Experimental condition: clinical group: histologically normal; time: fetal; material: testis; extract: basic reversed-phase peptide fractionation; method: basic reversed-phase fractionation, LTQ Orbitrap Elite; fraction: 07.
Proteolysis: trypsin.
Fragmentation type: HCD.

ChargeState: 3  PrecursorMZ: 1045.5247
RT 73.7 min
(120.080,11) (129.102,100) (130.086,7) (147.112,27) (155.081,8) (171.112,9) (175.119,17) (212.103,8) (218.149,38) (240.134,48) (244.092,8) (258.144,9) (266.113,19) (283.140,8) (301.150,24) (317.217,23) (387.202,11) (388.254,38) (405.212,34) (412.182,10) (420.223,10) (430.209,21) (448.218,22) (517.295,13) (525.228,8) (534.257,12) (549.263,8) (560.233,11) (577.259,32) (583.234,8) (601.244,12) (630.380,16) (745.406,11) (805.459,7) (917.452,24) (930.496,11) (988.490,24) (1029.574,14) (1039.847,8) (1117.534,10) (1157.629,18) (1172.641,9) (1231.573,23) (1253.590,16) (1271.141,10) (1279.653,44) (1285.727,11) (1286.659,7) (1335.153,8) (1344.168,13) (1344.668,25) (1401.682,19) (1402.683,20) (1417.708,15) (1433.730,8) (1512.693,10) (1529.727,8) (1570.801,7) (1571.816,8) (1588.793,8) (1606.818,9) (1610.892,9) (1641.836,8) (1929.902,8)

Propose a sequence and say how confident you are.
(+43.01)-EKFEPTVFRDTLVQGLNEAGDDLEAVAK (almost certain)

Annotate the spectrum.
ion	m/z
immonium F	120.08
y1-H2O	129.10
y1-NH3	130.09
y1	147.11
int GL	171.11
y2	218.15
int NE	244.09
b2-H2O	283.14
b2	301.15
y3	317.22
int KFE-H2O	387.20
y4	388.25
int KFE	405.21
a3	420.22
b3-H2O	430.21
b3	448.22
y5	517.30
a4	549.26
b4-NH3	560.23
b4	577.26
y6	630.38
y7	745.41
y9	917.45
y10	988.49
p-NH3+++	1039.85
y11	1117.53
y12	1231.57
y24-NH3++	1271.14
y24++	1279.65
y25++	1344.17
y13	1344.67
y14	1401.68
y14 isotope	1402.68
y26++	1417.71
y15	1529.73
b13-NH3	1588.79

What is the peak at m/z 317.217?
m/z 317.217 is labelled y3, which refers to the last 3 residues (VAK), charge 1+.

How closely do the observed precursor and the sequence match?
Expected m/z 1045.5262; deviation -1.4 ppm.

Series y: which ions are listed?
y1, y2, y3, y4, y5, y6, y7, y9, y10, y11, y12, y13, y14, y15, y24, y25 and y26.

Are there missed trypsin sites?
2: after K2 and R9.